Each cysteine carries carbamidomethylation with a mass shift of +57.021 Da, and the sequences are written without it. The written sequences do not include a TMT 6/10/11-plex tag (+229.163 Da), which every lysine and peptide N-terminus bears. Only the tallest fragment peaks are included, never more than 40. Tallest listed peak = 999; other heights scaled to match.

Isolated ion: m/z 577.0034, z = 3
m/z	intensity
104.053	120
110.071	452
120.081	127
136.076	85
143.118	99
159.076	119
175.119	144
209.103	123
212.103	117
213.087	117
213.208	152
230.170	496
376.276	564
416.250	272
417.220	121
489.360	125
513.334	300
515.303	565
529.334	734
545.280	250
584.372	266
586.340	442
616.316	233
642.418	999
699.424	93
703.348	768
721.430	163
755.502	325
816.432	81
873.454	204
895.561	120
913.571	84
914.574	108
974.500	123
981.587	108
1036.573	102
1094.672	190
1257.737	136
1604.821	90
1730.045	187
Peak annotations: y1 +R 175.119; y3 +QN 417.220; y4 +Q 545.280; y5 +A 616.316; y6 +S 703.348; y7 +I 816.432; y8 +G 873.454; y9 +T 974.500; b1 +W 416.250; b2 +L 529.334; b3 +L 642.418; b4 +L 755.502; b6 +TG 913.571; b6-H2O 895.561; internal-TG 159.076; cleaved tag 230.170
Peptide matches:
  WLLLTGISAQQNR - near certain, 99%
Modifications: only the fixed ones | Chemical formula: C75[13C]4H130N21[15N]O21 | Theoretical neutral mass: 1727.9885 Da | Share of listed intensity explained: 51% | Bond coverage: 11 of 12 | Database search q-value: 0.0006 | Neutral mass: 1727.988 Da | Stretches of unproven order: Q11-N12

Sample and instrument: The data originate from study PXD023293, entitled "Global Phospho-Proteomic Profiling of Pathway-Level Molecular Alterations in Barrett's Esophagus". The sample analysed here came from Homo sapiens. Sample conditions: material: esophageal biopsy; multiplexed: Barrett's esophagus, paired adjacent normal and non-Barrett's control biopsies. Protease used: trypsin. Mass spectrometer used: Q Exactive HF-X. The peak lists were processed by MaxQuant, which moves fragments of known charge to their 1+ m/z.